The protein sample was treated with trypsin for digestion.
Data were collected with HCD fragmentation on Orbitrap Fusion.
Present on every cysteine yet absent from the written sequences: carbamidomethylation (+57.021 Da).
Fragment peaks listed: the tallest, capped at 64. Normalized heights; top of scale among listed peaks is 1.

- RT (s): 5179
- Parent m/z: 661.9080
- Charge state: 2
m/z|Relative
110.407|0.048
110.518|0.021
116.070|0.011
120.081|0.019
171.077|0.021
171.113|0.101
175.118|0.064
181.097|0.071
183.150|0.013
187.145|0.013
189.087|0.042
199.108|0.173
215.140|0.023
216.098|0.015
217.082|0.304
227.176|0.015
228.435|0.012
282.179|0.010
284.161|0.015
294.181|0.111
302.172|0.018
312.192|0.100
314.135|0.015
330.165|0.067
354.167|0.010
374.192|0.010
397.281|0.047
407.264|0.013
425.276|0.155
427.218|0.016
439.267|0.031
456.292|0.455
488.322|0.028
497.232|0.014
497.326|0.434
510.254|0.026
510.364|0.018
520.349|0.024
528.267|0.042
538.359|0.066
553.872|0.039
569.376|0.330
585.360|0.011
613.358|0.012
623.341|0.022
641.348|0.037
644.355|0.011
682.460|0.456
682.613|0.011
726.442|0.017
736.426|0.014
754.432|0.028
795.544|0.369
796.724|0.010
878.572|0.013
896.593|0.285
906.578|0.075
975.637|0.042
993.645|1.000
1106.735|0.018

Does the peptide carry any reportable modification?
No, there is none to report.

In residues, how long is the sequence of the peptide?
The peptide has 12 residues.

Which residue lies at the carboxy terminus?
It is arginine (R).

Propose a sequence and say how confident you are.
{"TDIPTLLIPAIR": "99%"}

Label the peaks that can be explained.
[(171.11, "PT-CO internal"), (175.12, "y1"), (181.10, "PT-H2O internal"), (187.15, "TL-CO internal"), (189.09, "a2"), (199.11, "PT internal"), (215.14, "TL internal"), (217.08, "b2"), (227.18, "LL internal"), (282.18, "IPA internal"), (294.18, "IPT-H2O internal"), (302.17, "a3"), (312.19, "IPT internal"), (330.17, "b3"), (425.28, "IPTL internal"), (427.22, "b4"), (439.27, "y4-NH3"), (456.29, "y4"), (488.32, "y9-H2O^2"), (497.33, "y9^2"), (510.25, "b5-H2O"), (528.27, "b5"), (538.36, "PTLLI internal"), (553.87, "y10^2"), (569.38, "y5"), (613.36, "a6"), (623.34, "b6-H2O"), (641.35, "b6"), (682.46, "y6"), (726.44, "a7"), (736.43, "b7-H2O"), (754.43, "b7"), (795.54, "y7"), (896.59, "y8"), (975.64, "y9-H2O"), (993.65, "y9"), (1106.74, "y10")]

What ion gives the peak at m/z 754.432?
mz=754.432; ion=b7; description=the first 7 residues (TDIPTLL), charge 1+

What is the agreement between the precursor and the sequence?
m/z calculated: 661.9057. Resulting error: +3.4 ppm.

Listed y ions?
y1, y4, y5, y6, y7, y8, y9 and y10.

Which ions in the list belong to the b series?
b2, b3, b4, b5, b6 and b7.